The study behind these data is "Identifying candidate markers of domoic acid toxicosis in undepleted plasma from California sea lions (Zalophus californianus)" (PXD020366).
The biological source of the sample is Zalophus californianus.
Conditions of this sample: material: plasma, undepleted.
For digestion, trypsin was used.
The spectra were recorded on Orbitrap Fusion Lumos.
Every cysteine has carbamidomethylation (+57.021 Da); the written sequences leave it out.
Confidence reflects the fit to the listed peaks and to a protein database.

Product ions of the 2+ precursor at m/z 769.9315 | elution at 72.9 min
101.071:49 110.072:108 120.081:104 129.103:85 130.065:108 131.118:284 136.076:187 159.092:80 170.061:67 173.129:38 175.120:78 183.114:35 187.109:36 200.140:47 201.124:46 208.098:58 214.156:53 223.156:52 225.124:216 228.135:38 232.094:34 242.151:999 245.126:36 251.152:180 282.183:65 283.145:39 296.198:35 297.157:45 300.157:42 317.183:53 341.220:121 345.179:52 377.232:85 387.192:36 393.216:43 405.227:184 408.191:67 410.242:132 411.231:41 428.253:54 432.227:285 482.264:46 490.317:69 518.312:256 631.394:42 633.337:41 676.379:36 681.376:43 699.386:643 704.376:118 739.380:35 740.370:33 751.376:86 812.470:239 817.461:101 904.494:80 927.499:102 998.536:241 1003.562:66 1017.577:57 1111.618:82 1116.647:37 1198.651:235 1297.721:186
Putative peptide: LQVSIADLPGLHLY
Estimated probability: 0.99
Mods: none; Calculated mass: 1537.8504 Da; Precursor error: -1.3 ppm; Intensity explained: 68%; Cleavages seen: 8 of 13; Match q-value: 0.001; Protein match: Complement C4-B-like (LOC113927201, A0A6J2DQU4); Specificity: one end was not made by the enzyme; Order not fixed by the main ion series: L1-Q2, P9-L11, H12-Y14
Annotation: 242.151 = b2; 699.386 = y6; 432.227 = y3; 518.312 = internal PGLHL; 998.536 = y9; 812.470 = y7; 1198.651 = y11; 225.124 = b2-NH3; 136.076 = immonium Y; 1297.721 = y12; 405.227 = internal PGLH; 251.152 = internal LH; 410.242 = b4-H2O; 341.220 = b3; 110.072 = immonium H; 927.499 = y8; 1111.618 = y10; 428.253 = b4; 214.156 = a2; 223.156 = internal LH-CO; 101.071 = immonium Q; 200.140 = internal QV-CO; 201.124 = internal SI; 300.157 = internal IAD; 228.135 = internal QV; 173.129 = internal SI-CO; 187.109 = internal VS; 387.192 = internal SIAD; 183.114 = internal SI-H2O